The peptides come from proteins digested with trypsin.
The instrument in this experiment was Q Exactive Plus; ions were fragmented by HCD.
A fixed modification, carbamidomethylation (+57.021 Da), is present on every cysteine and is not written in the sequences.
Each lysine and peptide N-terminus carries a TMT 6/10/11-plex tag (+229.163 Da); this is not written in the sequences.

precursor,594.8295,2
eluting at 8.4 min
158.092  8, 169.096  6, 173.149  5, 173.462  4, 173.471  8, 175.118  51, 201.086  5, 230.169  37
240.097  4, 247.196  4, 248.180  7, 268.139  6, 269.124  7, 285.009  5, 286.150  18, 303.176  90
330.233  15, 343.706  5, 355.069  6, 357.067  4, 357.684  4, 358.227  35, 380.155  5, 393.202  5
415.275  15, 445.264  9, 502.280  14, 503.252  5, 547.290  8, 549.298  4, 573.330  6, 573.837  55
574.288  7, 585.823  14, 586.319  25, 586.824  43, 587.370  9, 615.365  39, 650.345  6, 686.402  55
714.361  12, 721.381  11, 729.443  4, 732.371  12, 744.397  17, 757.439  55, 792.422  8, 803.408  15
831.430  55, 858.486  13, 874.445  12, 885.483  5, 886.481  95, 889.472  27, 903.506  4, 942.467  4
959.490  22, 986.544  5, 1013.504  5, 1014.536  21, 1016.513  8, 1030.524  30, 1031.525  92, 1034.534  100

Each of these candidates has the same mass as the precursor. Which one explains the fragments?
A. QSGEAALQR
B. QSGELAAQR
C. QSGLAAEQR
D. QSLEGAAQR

C

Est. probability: 99%
Fragment ions: 158.092: y1-NH3; 175.118: y1; 201.086: internal AE; 230.169: cleaved tag; 286.150: y2-NH3; 303.176: y2; 330.233: a1; 358.227: b1; 445.264: b2; 502.280: b3; 503.252: y4; 574.288: y5; 585.823: parent-H2O++; 586.319: parent-NH3++; 587.370: a4; 615.365: b4; 686.402: b5; 729.443: a6; 744.397: y7; 757.439: b6; 831.430: y8; 858.486: a7; 886.481: b7; 986.544: a8; 1014.536: b8